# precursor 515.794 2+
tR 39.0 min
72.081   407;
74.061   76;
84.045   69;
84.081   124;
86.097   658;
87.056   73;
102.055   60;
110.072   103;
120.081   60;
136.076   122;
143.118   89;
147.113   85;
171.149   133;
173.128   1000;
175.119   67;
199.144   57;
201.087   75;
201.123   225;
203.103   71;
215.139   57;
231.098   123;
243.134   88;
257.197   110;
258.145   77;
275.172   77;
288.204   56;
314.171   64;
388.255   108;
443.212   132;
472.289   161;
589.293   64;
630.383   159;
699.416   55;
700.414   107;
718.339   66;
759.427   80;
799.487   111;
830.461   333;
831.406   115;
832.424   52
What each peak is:
84.045: immonium E-H2O
84.081: immonium K-NH3
86.097: immonium L/I
102.055: immonium E
147.113: y1
173.128: a2
201.087: internal AE
201.123: b2
215.139: internal EI-CO
243.134: internal EI
258.145: y2-NH3
275.172: y2
314.171: internal IAE
388.255: y3
443.212: internal AEIE
630.383: y5
759.427: y6
830.461: y7
Sequences that fit:
  SIAEIEIQK (99%)
Molecular formula: C45H79N11O16
Calculated mass: 1029.5706 Da
Bond coverage: 6 of 8
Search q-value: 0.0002
Protein's organism: Schistosoma mansoni
Measured neutral mass: 1029.573 Da
Residues the ladder does not order: S1-I2, I5-E6

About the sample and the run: The sample was sourced from Schistosoma mansoni. Sample details: material: esophageal fragment; time: adult, 45 days after mouse infection. Cleaved with trypsin.